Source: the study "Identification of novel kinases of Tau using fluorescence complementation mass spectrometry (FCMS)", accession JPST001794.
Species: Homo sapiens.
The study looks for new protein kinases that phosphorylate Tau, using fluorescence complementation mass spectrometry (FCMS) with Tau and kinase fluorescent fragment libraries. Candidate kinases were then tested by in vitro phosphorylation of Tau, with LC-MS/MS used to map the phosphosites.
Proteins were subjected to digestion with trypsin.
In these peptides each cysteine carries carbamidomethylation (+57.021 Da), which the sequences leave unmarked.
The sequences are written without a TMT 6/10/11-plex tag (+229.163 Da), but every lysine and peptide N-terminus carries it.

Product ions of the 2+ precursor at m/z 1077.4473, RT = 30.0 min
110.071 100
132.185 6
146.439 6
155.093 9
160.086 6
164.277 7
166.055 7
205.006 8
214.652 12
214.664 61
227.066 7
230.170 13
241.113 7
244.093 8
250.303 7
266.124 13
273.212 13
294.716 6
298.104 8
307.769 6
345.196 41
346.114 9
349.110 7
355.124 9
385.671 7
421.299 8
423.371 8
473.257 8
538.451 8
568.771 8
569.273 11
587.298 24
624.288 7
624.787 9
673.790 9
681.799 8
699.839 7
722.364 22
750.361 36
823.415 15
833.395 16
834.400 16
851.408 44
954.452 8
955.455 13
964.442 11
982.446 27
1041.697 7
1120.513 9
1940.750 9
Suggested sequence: DQGGYTMHQDQEGDTDAG
How sure: good
Elemental formula: C83[13C]4H129N24[15N]O37S
Theoretical neutral mass: 2152.8806 Da
Error: -0.3 ppm
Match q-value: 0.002
Species: Homo sapiens
Specificity: one end was not made by the enzyme
Assignments:
* 110.071 = imm H
* 230.170 = cleaved tag
* 244.093 = y3-H2O
* 266.124 = int HQ
* 345.196 = b1
* 473.257 = b2
* 587.298 = b4
* 624.288 = b9 2+
* 624.787 = b9 2+ 13C
* 681.799 = b10 2+
* 722.364 = a5
* 750.361 = b5
* 823.415 = a6
* 833.395 = b6-H2O
* 834.400 = b6-H2O 13C
* 851.408 = b6
* 954.452 = a7
* 964.442 = b7-H2O
* 982.446 = b7